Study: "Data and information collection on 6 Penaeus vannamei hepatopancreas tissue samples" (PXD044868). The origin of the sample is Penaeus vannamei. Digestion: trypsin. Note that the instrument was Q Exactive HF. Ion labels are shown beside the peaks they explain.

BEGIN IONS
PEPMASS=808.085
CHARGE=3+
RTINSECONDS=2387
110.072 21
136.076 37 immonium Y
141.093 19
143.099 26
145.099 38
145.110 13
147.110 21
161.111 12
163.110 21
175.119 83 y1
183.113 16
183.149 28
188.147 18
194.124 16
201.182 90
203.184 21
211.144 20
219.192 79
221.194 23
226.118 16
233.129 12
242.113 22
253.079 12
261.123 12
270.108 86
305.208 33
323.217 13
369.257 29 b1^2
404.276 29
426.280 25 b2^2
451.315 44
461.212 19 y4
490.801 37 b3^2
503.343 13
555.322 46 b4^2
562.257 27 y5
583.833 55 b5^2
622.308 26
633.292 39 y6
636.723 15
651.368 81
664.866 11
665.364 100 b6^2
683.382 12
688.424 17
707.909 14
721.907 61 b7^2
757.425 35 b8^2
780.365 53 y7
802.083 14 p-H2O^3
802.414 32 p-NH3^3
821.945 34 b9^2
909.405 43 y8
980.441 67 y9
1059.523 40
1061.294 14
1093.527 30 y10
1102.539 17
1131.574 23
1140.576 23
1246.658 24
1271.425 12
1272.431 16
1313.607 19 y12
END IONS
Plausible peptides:
#1 (itraq8)-K(itraq8)NEQ(deam)GYLAEFATGNDR (firm, 99%)
Modified residues: an iTRAQ 8-plex tag on the N-terminus, an iTRAQ 8-plex tag on K1 and deamidation on Q4 | Elemental formula: C91[13C]14H164N28[15N]2O35 | Calculated mass: 2421.2386 Da | Explained intensity: 44% | Source protein: 14-3-3 epsilon-like transcript variant 2 (H8YRY7) | Protein positions: 142-157